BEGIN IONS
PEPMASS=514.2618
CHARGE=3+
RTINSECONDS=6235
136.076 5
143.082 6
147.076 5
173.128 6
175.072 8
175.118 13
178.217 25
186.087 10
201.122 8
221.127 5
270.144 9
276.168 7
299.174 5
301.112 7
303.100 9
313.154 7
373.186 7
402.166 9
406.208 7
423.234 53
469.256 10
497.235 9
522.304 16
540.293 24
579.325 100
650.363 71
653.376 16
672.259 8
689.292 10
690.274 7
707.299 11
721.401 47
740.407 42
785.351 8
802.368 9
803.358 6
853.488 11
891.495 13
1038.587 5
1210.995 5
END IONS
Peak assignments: 175.118 -> y1 +R | 276.168 -> y2 +T | 423.234 -> y3 +F | 522.304 -> y4 +V | 579.325 -> y5 +G | 650.363 -> y6 +A | 721.401 -> y7 +A | 891.495 -> y9 +GL | 1038.587 -> y10 +F | 186.087 -> b2 +AN | 301.112 -> b3 +D | 402.166 -> b4 +T | 707.299 -> b7 +TFG | 406.208 -> y3-NH3 | 689.292 -> b7-H2O | 690.274 -> b7-NH3 | 802.368 -> b8-H2O | 803.358 -> b8-NH3 | 143.082 -> int AA
Candidate: ANDTTFGLAAGVFTR (99%)
Mods: none; Formula: C68H105N19O22; Theoretical neutral mass: 1539.7682 Da; Matched intensity: 64%; Backbone bonds with an ion: 13 of 14; Species: Homo sapiens; Observed mass: 1539.764 Da

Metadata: Biological source: Homo sapiens. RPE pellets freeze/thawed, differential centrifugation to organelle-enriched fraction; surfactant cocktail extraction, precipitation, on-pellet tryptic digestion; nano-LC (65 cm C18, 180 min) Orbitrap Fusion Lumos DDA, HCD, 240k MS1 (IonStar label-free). Sample conditions: material: retinal pigment epithelium, organelle-enriched fraction; clinical group: early AMD (Minnesota Grading System stage 2). Enzyme used for proteolysis: trypsin. MS used: Orbitrap Fusion Lumos.